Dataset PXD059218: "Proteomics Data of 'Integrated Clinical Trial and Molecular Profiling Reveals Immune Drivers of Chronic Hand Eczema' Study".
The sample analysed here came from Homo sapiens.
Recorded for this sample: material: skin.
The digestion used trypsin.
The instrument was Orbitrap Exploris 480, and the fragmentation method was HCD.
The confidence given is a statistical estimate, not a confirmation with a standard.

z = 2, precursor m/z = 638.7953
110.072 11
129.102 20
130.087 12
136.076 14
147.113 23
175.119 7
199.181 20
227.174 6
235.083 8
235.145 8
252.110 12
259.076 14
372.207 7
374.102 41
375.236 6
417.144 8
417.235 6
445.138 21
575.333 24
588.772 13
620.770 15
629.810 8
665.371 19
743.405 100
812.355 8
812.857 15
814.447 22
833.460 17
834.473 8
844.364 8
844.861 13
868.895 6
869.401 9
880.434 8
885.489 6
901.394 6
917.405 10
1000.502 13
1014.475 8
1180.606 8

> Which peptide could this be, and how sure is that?
EM(ox)DAAPGVDLSR
P(correct): 0.99
Next best: none found

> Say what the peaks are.
  175.119 y1
  375.236 y3
  743.405 y7
  372.207 y7++
  814.447 y8
  885.489 y9
  1000.502 y10
  259.076 b2-H2O
  374.102 b3-H2O
  445.138 b4-H2O

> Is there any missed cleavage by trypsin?
Zero.

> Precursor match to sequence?
Theoretical m/z = 638.7955, thus error = -0.4 ppm.